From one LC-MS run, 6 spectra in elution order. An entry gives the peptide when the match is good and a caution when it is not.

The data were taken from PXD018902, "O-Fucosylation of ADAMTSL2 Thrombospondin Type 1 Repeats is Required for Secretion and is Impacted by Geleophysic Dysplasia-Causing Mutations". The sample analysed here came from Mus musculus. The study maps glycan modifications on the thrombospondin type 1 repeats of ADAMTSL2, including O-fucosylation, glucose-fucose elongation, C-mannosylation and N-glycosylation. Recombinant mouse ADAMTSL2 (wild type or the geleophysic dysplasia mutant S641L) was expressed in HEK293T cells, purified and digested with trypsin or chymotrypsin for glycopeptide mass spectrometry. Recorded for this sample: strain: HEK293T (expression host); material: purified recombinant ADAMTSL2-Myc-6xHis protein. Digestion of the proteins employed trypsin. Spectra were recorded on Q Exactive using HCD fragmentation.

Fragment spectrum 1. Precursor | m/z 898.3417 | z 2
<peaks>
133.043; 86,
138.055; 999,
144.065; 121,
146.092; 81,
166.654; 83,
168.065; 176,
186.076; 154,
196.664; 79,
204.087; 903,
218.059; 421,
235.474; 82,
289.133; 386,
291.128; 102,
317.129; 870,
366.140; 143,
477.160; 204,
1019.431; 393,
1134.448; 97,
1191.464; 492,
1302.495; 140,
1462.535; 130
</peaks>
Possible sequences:
  C[Carbamidomethyl]GVC[Carbamidomethyl]QGDGSSC[Carbamidomethyl]THVTGN (highly likely)
PTMs: carbamidomethylation on C1, carbamidomethylation on C4 and carbamidomethylation on C11
Precursor neutral mass: 1794.669 Da
Fragment assignments:
m/z 317.129: b3
m/z 1191.464: y12
m/z 218.059: b2
m/z 1019.431: y10
m/z 289.133: a3
m/z 477.160: b4
m/z 1302.495: y13-NH3
m/z 1462.535: y14-NH3
m/z 291.128: y3
m/z 1134.448: y11
m/z 133.043: a1

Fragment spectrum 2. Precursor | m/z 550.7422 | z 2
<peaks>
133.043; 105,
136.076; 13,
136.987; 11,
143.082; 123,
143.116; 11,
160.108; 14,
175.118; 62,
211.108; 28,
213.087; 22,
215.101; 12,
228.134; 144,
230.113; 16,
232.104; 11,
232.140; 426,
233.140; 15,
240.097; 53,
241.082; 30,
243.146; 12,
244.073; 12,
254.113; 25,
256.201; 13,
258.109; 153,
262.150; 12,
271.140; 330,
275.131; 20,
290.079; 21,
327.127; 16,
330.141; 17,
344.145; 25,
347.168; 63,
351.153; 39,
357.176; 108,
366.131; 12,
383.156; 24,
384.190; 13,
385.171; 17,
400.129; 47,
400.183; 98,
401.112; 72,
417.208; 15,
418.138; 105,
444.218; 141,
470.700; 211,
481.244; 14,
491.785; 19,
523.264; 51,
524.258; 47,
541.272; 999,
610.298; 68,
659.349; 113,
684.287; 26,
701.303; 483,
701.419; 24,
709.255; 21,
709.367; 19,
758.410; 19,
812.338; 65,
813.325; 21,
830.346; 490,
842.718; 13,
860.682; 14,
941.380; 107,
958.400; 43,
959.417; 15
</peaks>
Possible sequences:
  [Carbamyl]-VQEC[Carbamidomethyl]PPDGR (highly likely)
PTMs: carbamylation on the N-terminus and carbamidomethylation on C4
Precursor neutral mass: 1099.470 Da
Fragment assignments:
m/z 541.272: y5
m/z 830.346: y7
m/z 701.303: y6
m/z 232.140: y2
m/z 271.140: b2
m/z 470.700: y8-H2O++
m/z 258.109: QE internal
m/z 444.218: y4
m/z 143.082: b1
m/z 941.380: y8-NH3
m/z 418.138: QEC[Carbamidomethyl] internal
m/z 133.043: Imm-C(cam)
m/z 400.183: b3
m/z 812.338: y7-H2O
m/z 347.168: y3
m/z 175.118: y1
m/z 240.097: QE-H2O internal
m/z 523.264: y5-H2O
m/z 400.129: QEC[Carbamidomethyl]-H2O internal
m/z 958.400: y8
m/z 351.153: y6++
m/z 254.113: b2-NH3
m/z 383.156: b3-NH3
m/z 213.087: PD internal
m/z 813.325: y7-NH3
m/z 290.079: EC[Carbamidomethyl] internal
m/z 330.141: y3-NH3
m/z 230.113: QE-CO internal
m/z 243.146: a2

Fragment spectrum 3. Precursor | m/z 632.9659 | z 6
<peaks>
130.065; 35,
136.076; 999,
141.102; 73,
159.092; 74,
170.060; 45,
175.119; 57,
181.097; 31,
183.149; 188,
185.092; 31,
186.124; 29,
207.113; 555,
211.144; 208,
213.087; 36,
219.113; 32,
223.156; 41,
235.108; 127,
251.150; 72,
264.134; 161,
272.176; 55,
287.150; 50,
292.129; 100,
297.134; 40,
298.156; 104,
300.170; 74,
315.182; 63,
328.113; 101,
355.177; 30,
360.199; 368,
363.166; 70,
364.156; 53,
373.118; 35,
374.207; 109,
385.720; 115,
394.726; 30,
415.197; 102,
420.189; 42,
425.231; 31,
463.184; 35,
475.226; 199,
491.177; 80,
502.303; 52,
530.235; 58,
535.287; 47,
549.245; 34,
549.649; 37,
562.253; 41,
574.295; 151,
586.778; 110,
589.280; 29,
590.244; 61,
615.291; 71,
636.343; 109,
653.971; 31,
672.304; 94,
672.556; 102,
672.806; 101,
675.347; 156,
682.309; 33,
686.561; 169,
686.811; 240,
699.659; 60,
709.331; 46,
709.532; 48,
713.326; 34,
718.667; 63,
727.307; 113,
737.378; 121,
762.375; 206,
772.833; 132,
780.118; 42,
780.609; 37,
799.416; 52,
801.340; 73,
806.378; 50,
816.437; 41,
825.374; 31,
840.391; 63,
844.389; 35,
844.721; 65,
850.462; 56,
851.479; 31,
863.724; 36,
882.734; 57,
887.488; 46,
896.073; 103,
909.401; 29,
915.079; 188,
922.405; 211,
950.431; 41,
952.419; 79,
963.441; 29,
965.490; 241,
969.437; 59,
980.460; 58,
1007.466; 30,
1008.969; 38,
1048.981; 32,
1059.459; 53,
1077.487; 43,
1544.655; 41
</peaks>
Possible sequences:
  AYQWKPLYPDDYVHISSK[Carbamidomethyl]PC[Carbamidomethyl]DLHC[Carbamidomethyl]STVDGQR (about even)
  AYQWKPLYPDDYVH[Carbamidomethyl]ISSKPC[Carbamidomethyl]DLHC[Carbamidomethyl]STVDGQR (less likely)
The site of the modification is ambiguous.
Precursor neutral mass: 3791.752 Da
Fragment assignments under the best match:
m/z 136.076: Imm-Y
m/z 207.113: a2
m/z 360.199: y3
m/z 922.405: y8
m/z 211.144: PL internal
m/z 762.375: y7
m/z 475.226: y4
m/z 183.149: PL-CO internal
m/z 915.079: y23+++
m/z 264.134: YQ-CO internal
m/z 675.347: y6
m/z 574.295: y5
m/z 772.833: y13++
m/z 235.108: b2
m/z 727.307: PDDYVH internal
m/z 586.778: y10++
m/z 374.207: PLY internal
m/z 328.113: PDD internal
m/z 292.129: YQ internal
m/z 491.177: YPDD internal
m/z 952.419: y16++
m/z 159.092: Imm-W
m/z 251.150: HI internal
m/z 363.166: b3
m/z 844.721: y21+++ isotope
m/z 718.667: y18+++
m/z 315.182: WK internal
m/z 590.244: PDDYV internal
m/z 969.437: y24+++
m/z 980.460: b16-NH3++
m/z 530.235: y9++
m/z 175.119: y1
m/z 882.734: y22+++
m/z 1059.459: y9
m/z 502.303: KPLY internal
m/z 887.488: b7
m/z 1077.487: y18++
m/z 1544.655: y13
m/z 223.156: HI-CO internal
m/z 1008.969: y17++
m/z 213.087: PD internal
m/z 844.389: y21+++
m/z 373.118: PC[Carbamidomethyl]D internal
m/z 549.245: b4
m/z 185.092: PD-CO internal

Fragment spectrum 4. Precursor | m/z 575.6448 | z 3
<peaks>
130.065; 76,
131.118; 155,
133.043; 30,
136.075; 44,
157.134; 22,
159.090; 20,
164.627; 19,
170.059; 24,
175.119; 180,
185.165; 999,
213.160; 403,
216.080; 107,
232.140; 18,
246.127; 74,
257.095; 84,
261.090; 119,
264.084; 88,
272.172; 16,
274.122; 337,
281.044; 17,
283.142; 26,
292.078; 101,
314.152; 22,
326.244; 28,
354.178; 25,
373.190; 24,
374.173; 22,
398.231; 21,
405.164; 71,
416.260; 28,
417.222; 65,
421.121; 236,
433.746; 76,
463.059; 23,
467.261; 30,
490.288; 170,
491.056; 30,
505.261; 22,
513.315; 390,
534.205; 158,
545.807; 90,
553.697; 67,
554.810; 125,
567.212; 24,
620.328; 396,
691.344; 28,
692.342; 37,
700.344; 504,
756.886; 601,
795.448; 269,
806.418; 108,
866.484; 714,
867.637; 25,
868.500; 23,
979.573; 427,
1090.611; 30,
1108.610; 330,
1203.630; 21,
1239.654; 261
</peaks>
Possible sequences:
  LVLC[Carbamidomethyl]MELAN[Ammonia-loss]GKPQIR (more likely than not)
Precursor neutral mass: 1723.913 Da
Fragment assignments:
m/z 185.165: a2
m/z 866.484: y8
m/z 756.886: y13++
m/z 700.344: y12++
m/z 979.573: y9
m/z 213.160: b2
m/z 620.328: y11++
m/z 513.315: y4
m/z 274.122: LC[Carbamidomethyl] internal
m/z 1108.610: y10
m/z 795.448: y7
m/z 1239.654: y11
m/z 421.121: C[Carbamidomethyl]ME internal
m/z 175.119: y1
m/z 490.288: y9++
m/z 534.205: LC[Carbamidomethyl]ME internal
m/z 554.810: y10++
m/z 261.090: ME internal
m/z 806.418: y14++
m/z 292.078: C[Carbamidomethyl]M internal
m/z 545.807: y10-H2O++
m/z 264.084: C[Carbamidomethyl]M-CO internal
m/z 433.746: y8++
m/z 246.127: LC[Carbamidomethyl]-CO internal
m/z 405.164: LC[Carbamidomethyl]M internal
m/z 133.043: Imm-C(cam)
m/z 691.344: y12-H2O++
m/z 326.244: b3
m/z 416.260: y3
m/z 283.142: N[Ammonia-loss]GK internal
m/z 354.178: AN[Ammonia-loss]GK internal
m/z 373.190: VLC[Carbamidomethyl] internal
m/z 374.173: MEL internal
m/z 398.231: y7++

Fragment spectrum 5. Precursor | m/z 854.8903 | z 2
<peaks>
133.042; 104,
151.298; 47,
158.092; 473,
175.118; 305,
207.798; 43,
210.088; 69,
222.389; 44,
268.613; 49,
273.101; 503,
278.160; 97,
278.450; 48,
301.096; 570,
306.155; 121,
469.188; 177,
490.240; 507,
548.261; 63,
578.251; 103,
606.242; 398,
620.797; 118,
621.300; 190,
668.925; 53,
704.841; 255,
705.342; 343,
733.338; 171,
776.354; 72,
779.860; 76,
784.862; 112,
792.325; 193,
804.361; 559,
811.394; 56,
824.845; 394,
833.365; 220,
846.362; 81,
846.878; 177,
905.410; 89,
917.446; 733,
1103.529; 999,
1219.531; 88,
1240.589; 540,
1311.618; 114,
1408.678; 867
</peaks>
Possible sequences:
  [Delta:H(2)C(2)]-NC[Carbamidomethyl]PAHWLAQDWER (highly likely)
PTMs: an acetaldehyde adduct on the N-terminus and carbamidomethylation on C2
Precursor neutral mass: 1707.766 Da
Fragment assignments:
m/z 1103.529: y8
m/z 1408.678: y11
m/z 917.446: y7
m/z 301.096: b2
m/z 804.361: y6
m/z 1240.589: y9
m/z 490.240: y3
m/z 273.101: a2
m/z 158.092: y1-NH3
m/z 606.242: b5
m/z 705.342: y11++ isotope
m/z 175.118: y1
m/z 704.841: y11++
m/z 792.325: b6
m/z 469.188: b4
m/z 306.155: PAH internal
m/z 620.797: y9++
m/z 1311.618: y10
m/z 784.862: y12++
m/z 133.042: Imm-C(cam)
m/z 578.251: a5
m/z 905.410: b7
m/z 1219.531: b10
m/z 846.362: parent-NH3++
m/z 776.354: y12-NH3++

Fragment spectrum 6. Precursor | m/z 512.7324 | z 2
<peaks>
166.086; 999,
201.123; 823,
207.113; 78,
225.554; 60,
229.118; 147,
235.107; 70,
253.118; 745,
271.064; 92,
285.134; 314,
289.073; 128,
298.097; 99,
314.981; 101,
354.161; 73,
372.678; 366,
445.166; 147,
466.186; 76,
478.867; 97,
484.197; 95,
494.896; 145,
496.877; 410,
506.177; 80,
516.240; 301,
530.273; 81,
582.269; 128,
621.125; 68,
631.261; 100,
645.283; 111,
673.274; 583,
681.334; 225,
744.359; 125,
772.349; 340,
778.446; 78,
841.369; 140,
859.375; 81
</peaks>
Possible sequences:
  DLFHC[Carbamidomethyl]VSF (highly likely)
PTMs: carbamidomethylation on C5
Precursor neutral mass: 1023.450 Da
Fragment assignments:
m/z 166.086: y1
m/z 201.123: a2
m/z 253.118: y2
m/z 673.274: b5
m/z 772.349: b6
m/z 285.134: FH internal
m/z 445.166: FHC[Carbamidomethyl] internal
m/z 229.118: b2
m/z 841.369: b7-H2O
m/z 645.283: a5
m/z 631.261: y5-H2O
m/z 298.097: HC[Carbamidomethyl] internal
m/z 484.197: HC[Carbamidomethyl]VS internal
m/z 859.375: b7
m/z 235.107: y2-H2O